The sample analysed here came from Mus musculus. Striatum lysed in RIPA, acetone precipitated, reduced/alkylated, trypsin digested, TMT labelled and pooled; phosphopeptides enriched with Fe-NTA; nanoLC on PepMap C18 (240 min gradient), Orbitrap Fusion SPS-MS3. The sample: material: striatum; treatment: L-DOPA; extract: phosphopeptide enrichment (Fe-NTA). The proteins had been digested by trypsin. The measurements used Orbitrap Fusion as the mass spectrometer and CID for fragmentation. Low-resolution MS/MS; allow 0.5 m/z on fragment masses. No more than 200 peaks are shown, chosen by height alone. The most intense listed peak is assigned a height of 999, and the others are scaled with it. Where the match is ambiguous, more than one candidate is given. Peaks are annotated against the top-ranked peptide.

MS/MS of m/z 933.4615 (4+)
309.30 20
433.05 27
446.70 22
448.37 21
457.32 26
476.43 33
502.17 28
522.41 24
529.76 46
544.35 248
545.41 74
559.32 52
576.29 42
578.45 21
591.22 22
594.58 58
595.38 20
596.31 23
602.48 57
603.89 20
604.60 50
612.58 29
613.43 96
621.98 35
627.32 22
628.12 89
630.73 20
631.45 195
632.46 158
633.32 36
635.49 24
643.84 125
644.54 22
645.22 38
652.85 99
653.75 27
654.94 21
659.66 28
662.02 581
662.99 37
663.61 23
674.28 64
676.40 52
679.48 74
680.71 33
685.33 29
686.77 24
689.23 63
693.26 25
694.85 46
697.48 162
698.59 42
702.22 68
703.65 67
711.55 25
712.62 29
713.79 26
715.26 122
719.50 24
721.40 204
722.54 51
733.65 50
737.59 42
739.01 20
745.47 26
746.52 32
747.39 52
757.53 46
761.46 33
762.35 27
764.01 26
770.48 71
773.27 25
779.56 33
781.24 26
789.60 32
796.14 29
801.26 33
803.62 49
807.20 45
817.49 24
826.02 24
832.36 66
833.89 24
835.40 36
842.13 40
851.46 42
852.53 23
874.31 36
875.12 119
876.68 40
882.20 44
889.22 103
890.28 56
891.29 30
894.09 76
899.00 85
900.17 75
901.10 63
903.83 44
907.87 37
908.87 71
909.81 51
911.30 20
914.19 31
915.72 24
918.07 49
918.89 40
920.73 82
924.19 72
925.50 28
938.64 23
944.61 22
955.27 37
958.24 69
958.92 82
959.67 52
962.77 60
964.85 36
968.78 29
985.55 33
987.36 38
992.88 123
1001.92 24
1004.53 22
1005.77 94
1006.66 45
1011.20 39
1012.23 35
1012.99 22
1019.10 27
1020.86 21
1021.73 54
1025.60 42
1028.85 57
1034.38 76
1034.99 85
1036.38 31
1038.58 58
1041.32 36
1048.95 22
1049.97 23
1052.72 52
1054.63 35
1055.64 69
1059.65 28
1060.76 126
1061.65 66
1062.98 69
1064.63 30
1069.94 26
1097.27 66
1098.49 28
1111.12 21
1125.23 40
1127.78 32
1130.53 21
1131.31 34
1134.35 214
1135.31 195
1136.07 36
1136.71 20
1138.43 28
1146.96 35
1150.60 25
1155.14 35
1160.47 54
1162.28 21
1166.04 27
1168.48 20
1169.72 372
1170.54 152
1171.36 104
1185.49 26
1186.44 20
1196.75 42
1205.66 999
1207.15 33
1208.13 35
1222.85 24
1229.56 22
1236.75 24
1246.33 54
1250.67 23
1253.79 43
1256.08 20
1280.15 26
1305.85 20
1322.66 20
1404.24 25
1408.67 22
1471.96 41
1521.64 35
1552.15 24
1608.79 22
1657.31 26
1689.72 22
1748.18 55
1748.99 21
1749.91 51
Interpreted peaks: 544.35 is y3 +PAK(+229.16) | 631.45 is y4 +S | 803.62 is y6 +TA | 1322.66 is y11 | 662.02 is y11^2+ | 697.48 is y12^2+ +A | 992.88 is y18^2+ | 721.40 is b5 | 1521.64 is b13 | 1060.76 is b19^2+ | 1134.35 is b20^2+ +F | 1169.72 is b21^2+ +A | 613.43 is y4-18 or y10^2+ | 958.92 is b17-18^2+ or b17-17^2+ | 545.41 is y3 isotope | 722.54 is b5 isotope
Ranking:
* (+229.16)-GAS(+79.97)PVPESSLTADLLSVDAFAAPS(+79.97)PASTASPAK(+229.16), probability 80%
* (+229.16)-GAS(+79.97)PVPESSLTADLLSVDAFAAPSPAS(+79.97)TASPAK(+229.16), probability 5%
Same sequence; the site is what is uncertain.
Observed mass: 3729.817 Da